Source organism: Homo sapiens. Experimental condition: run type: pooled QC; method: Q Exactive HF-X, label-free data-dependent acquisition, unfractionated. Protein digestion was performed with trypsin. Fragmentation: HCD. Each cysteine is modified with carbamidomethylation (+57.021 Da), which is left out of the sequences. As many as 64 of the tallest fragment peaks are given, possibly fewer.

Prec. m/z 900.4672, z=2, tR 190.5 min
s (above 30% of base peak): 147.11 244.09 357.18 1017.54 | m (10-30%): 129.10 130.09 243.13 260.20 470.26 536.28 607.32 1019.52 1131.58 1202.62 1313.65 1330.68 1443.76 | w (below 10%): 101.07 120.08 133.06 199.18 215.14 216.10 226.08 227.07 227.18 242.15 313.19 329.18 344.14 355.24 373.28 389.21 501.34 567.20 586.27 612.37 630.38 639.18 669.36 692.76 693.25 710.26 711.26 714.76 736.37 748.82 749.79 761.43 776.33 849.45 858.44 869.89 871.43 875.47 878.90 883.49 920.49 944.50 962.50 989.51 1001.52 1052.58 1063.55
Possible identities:
1. DQIIQANPALEAFGNAK [0.99]
Elemental formula: C79H126N22O26 | Theoretical neutral mass: 1798.9214 Da | Mass error: -0.8 ppm | Matched intensity: 74% | Measured neutral mass: 1798.920 Da | Peptide ends: one end was not made by the enzyme | Stretches of unproven order: D1-Q2, G14-A16
Labelled peaks: 101.07 -> Q immonium | 120.08 -> F immonium | 129.10 -> y1-H2O | 130.09 -> y1-NH3 | 147.11 -> y1 | 199.18 -> internal-II-CO | 215.14 -> internal-LE-CO | 216.10 -> a2 | 226.08 -> b2-H2O | 227.07 -> b2-NH3 | 227.18 -> internal-II | 242.15 -> internal-QI | 243.13 -> internal-LE | 244.09 -> b2 | 313.19 -> internal-IQA | 329.18 -> a3 | 355.24 -> internal-QII | 357.18 -> b3 | 389.21 -> y4 | 470.26 -> b4 | 536.28 -> y5 | 607.32 -> y6 | 669.36 -> b6 | 736.37 -> y7 | 849.45 -> y8 | 920.49 -> y9 | 1017.54 -> y10 | 1131.58 -> y11 | 1202.62 -> y12 | 1313.65 -> y13-NH3 | 1330.68 -> y13 | 1443.76 -> y14